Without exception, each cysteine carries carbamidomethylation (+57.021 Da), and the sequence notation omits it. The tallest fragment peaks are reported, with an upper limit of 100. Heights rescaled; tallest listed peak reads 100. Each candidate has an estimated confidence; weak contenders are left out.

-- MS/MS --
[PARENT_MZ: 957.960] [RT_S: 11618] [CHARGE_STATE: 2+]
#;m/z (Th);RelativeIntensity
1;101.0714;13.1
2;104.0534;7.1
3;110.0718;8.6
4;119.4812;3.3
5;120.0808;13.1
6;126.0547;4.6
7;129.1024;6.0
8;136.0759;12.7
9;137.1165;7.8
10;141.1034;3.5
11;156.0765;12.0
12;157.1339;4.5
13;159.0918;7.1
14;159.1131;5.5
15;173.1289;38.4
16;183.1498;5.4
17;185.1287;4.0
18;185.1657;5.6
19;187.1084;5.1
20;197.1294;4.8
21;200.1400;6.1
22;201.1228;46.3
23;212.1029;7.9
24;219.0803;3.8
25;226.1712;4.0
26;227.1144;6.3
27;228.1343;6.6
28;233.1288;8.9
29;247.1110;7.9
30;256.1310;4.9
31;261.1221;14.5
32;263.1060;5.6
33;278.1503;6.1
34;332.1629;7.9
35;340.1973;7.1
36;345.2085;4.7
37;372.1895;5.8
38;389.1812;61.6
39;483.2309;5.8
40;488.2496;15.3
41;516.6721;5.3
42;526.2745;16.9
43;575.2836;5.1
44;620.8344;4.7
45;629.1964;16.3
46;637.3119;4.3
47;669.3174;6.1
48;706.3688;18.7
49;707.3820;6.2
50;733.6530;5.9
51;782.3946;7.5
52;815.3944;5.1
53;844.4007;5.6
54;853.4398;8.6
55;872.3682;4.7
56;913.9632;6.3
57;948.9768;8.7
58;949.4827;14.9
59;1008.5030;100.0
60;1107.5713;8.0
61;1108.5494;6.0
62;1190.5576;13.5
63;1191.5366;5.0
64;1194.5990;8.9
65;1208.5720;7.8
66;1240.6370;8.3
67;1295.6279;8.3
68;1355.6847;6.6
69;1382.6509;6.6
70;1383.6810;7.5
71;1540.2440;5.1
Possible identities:
* TVMSNSTSVPAWQWLAH (confident)
Molecular formula: C86H127N23O25S
Explained intensity: 41%
From protein: Superkiller complex protein 3 (SKIC3, Q6PGP7)
Position in protein: 1392-1408
Residues the ladder does not order: T1-V2, S4-T7, P10-Q13
Annotated peaks: y1 (156.0765), y2 (227.1144), y3 (340.1973), y4 (526.2745), y8 (1008.5030), y9 (1107.5713), y10 (1194.5990), b2 (201.1228), b3 (332.1629), y5-NH3 (637.3119), a2 (173.1289), int(PAWQ) (483.2309), int(PAWQW) (669.3174), int(PAWQWL) (782.3946), imm. Q (101.0714), imm. M (104.0534), imm. H (110.0718), imm. W (159.0918)

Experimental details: Sample origin: Homo sapiens. The sample: material: formalin-fixed paraffin-embedded tumor tissue; clinical group: diffuse large B-cell lymphoma; mixed: patient tumor and super-SILAC cell line standard; extract: tryptic peptides, strong anion exchange fractionation. The fragmentation method was HCD.